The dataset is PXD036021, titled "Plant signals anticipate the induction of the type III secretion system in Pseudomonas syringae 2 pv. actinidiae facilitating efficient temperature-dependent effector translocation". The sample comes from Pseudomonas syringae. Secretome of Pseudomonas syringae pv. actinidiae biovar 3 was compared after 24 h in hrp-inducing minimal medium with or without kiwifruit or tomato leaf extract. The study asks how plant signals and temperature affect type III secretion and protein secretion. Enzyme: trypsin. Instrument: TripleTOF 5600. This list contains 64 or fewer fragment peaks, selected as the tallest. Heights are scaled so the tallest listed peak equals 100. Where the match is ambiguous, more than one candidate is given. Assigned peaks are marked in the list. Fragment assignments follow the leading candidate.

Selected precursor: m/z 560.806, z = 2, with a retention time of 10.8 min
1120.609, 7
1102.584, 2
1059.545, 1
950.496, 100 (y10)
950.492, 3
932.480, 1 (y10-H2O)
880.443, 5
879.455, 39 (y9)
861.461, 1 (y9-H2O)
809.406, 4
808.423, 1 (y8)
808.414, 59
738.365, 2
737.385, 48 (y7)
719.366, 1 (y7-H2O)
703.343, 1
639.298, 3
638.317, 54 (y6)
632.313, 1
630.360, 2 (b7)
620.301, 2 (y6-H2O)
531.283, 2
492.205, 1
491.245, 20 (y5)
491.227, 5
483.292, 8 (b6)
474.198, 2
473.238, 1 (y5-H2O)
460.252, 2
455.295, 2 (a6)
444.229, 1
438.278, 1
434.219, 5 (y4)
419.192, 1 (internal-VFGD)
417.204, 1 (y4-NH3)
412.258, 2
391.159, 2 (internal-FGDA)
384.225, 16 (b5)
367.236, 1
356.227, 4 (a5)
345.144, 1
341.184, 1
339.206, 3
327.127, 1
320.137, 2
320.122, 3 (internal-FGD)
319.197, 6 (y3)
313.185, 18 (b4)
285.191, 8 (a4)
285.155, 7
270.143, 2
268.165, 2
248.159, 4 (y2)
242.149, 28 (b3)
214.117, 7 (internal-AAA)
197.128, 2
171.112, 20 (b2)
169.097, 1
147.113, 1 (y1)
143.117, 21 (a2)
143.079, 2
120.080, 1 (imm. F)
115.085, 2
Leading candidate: AVAAAVFGDATK
Probability correct: 99%
Next best: none found
Molecular formula: C50H81N13O16; Monoisotopic mass: 1119.5924 Da; Cleavages seen: 10 of 11; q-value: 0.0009; Order not fixed by the main ion series: A1-V2